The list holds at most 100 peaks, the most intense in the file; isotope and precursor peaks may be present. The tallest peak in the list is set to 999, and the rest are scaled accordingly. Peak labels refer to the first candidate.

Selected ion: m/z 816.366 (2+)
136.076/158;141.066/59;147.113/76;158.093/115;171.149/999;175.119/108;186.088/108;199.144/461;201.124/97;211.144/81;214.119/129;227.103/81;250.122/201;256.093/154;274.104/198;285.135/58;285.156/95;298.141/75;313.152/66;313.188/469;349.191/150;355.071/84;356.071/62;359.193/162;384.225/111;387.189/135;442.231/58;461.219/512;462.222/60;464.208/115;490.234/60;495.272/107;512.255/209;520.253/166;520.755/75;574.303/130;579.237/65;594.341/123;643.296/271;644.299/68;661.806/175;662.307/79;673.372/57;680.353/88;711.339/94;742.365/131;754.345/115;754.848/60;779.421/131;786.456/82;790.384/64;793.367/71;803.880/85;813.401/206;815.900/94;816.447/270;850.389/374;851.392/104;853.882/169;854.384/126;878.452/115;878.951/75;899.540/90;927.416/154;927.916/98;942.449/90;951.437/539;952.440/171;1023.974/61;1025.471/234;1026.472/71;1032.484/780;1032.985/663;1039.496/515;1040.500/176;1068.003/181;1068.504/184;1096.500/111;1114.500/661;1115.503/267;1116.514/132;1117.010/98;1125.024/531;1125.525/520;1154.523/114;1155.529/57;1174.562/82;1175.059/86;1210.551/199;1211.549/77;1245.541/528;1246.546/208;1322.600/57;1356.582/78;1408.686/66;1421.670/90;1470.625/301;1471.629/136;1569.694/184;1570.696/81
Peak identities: 136.076 Imm-Y, 141.066 b(2)-H2O, 158.093 y(1)-NH3, 175.119 y(1), 256.093 b(3)-H2O, 274.104 b(3), 359.193 a(4), 387.189 b(4), 464.208 y(3), 579.237 y(4), 793.367 y(6), 850.389 y(7), 851.392 y(7)+i, 951.437 y(8), 952.440 y(8)+i, 1096.500 y(9)-H2O, 1114.500 y(9), 1115.503 y(9)+i, 1116.514 y(9)+2i, 1245.541 y(10), 1246.546 y(10)+i
Proposed peptide: GTDIMYTGTIDCWR, probability 99%
Modified residues: none
Formula: C70H106N18O23S2
Calculated mass: 1630.7120 Da
Share of listed intensity explained: 25%
Cleavages seen: 9 of 13
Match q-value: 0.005
Neutral mass: 1630.717 Da
Residues the ladder does not order: G1-D3, T9-I10, C12-W13

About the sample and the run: Sample organism: Cricetulus griseus. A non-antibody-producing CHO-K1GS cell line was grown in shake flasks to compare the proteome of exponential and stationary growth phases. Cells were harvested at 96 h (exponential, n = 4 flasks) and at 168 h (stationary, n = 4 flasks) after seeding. Experimental condition: strain: CHO-K1GS (non-antibody producing); material: cell pellet; medium: CD FortiCHO with 4 mM L-glutamine; treatment: cycloheximide before harvest; dose: 100 µg/ml for 5 min; time: 96 h (exponential phase). Proteins were proteolysed with trypsin. Peptides were fragmented with HCD and the spectra were recorded on Orbitrap Eclipse.